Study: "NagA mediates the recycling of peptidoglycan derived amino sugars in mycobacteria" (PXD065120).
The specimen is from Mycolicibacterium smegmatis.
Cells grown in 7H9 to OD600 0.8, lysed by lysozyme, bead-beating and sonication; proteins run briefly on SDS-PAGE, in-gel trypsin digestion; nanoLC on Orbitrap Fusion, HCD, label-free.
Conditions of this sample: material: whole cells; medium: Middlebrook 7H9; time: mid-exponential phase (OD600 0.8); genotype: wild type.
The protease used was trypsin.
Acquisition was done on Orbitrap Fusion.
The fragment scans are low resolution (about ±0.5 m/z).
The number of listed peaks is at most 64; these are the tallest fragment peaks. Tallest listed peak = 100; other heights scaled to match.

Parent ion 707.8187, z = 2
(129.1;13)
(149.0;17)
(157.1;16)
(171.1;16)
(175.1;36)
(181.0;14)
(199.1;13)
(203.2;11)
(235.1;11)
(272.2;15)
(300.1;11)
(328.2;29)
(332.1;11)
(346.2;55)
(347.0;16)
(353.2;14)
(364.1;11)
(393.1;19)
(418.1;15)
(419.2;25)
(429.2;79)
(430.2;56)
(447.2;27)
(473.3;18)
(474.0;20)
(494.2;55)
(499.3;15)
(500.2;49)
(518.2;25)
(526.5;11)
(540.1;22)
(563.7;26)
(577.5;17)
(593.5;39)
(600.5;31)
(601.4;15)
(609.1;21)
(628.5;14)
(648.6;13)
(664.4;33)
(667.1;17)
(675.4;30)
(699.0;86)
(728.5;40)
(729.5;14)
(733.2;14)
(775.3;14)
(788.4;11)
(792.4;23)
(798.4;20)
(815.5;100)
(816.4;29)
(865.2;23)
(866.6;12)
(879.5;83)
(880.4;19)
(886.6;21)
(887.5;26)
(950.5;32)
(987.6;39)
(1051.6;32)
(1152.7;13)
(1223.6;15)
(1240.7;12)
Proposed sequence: ESM[Oxidation]TASQAVTAM[Oxidation]R (near certain, 99%)
Calculated monoisotopic mass: 1413.6228 Da
Error: +0.0 ppm
From protein: Glycerate kinase (MSMEG_2528, A0QVC7)
Location: 12-24
Residues whose order the peaks leave open: E1-M3, A11-M12
Explained peaks: y_1 (175.1); y_3 (393.1); y_4 (494.2); y_5 (593.5); y_6 (664.4); y_7 (792.4); y_8 (879.5); y_9 (950.5); y_10 (1051.6); y_10++ (526.5); b_3 (364.1); b_12 (1240.7); y_1-H2O (157.1); b_2-H2O (199.1); b_3-H2O (346.2); b_4-H2O (447.2); b_5-H2O (518.2); b_7-H2O (733.2); precursor-H2O++ (699.0); y_8 isotope (880.4)